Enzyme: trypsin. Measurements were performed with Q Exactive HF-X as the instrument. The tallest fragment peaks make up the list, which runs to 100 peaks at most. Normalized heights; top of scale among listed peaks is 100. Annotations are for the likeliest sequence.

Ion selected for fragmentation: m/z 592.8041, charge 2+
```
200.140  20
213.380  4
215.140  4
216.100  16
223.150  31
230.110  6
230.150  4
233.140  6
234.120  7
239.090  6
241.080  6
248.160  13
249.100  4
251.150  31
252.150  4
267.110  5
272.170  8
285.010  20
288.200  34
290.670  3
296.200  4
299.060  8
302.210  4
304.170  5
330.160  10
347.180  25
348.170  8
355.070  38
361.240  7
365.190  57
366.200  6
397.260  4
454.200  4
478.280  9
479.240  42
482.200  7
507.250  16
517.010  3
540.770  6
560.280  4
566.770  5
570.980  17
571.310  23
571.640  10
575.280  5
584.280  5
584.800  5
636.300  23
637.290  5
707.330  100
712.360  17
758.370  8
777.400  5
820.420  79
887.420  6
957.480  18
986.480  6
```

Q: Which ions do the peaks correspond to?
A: y5 (507.25) | y6 +E (636.30) | y7 +A (707.33) | y8 +I (820.42) | y9 +H (957.48) | y9^2 (479.24) | b3 +NLH (365.19) | b4 +I (478.28) | b3-H2O (347.18) | b3-NH3 (348.17) | a2 (200.14) | p-NH3^2 (584.28) | internal-LH (251.15)

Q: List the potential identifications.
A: NLHIAESTSGR (prob. 99%)

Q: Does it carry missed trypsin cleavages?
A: There are none.

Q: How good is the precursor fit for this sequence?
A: The mass error is -0.8 ppm, as the calculated m/z is 592.8046.

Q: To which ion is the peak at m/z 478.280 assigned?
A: m/z: 478.280 | Ion: b4 | Description: the first 4 residues (NLHI), charge 1+